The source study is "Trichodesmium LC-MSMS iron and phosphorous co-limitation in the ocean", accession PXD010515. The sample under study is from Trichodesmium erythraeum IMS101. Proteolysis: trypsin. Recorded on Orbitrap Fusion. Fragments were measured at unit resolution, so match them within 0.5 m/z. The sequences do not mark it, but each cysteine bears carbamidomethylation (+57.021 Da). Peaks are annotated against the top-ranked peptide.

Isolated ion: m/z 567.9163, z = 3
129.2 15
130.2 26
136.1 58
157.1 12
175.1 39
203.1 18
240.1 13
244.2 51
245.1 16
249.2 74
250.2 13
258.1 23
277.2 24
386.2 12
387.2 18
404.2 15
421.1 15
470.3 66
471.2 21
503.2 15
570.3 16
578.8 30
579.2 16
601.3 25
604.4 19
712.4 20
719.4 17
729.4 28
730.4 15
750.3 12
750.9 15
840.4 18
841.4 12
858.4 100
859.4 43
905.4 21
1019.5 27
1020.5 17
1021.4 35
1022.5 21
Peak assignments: 129.2 [y1-H2O], 130.2 [y1-NH3], 175.1 [a2], 203.1 [b2], 258.1 [y2-H2O], 386.2 [y3-H2O or y9+++], 387.2 [y3-NH3], 404.2 [y3], 503.2 [y4], 578.8 [y9++], 604.4 [y5], 719.4 [y6], 750.3 [y12++], 905.4 [y7], 1019.5 [y8], 1020.5 [y8 iso1]
Rank 1: DSDEVHNWDTVQEK, probability 0.99
Formula: C71H104N20O29; Precursor error: -0.4 ppm; Neutral mass: 1700.727 Da; Order taken from the database: D1-S2, D3-V5, Q12-K14